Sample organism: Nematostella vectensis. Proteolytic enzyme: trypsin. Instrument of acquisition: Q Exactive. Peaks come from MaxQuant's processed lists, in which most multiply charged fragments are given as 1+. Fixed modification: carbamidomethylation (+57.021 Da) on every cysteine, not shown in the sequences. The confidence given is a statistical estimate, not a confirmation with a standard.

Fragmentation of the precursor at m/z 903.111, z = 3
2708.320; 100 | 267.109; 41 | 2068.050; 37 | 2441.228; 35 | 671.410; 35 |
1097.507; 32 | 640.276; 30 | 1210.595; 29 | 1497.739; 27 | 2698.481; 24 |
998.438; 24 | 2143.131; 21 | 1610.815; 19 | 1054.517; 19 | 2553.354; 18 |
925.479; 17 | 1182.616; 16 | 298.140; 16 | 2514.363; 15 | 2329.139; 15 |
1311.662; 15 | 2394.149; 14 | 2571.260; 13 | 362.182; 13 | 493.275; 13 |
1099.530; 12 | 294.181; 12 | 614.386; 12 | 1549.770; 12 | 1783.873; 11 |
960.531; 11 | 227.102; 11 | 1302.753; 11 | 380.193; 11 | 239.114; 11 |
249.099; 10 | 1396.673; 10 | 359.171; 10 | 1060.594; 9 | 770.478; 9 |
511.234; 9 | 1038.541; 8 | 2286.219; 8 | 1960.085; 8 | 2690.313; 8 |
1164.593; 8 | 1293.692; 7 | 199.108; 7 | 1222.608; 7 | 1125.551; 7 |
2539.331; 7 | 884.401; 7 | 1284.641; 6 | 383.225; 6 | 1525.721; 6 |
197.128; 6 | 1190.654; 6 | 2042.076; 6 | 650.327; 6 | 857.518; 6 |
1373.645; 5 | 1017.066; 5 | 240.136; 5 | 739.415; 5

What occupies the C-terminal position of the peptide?
Lysine (K)

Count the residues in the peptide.
Its length is 22 residues.

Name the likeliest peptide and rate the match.
HELMEPFNVLWEKEGEFVAQFK [99%]

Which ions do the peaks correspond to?
199.108 int EP-CO; 227.102 int EP; 239.114 a2; 249.099 b2-H2O; 267.109 b2; 294.181 y2; 359.171 int PFN; 362.182 b3-H2O; 380.193 b3; 493.275 y4; 511.234 b4; 640.276 b5; 739.415 y6; 884.401 b7; 925.479 y8; 998.438 b8; 1054.517 y9; 1097.507 b9; 1099.530 b18-NH3++; 1182.616 y10; 1210.595 b10; 1311.662 y11; 1396.673 b11; 1497.739 y12; 1525.721 b12; 1610.815 y13; 2068.050 y17; 2441.228 y20

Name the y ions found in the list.
y2, y4, y6, y8, y9, y10, y11, y12, y13, y17 and y20.

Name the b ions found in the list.
b2, b3, b4, b5, b7, b8, b9, b10, b11 and b12.

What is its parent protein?
Peptidase M24 domain-containing protein (NEMVEDRAFT_v1g171629, A7SKM1), residues 302 to 323.

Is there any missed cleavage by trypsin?
Cleavage did not occur after K13; the total is 1.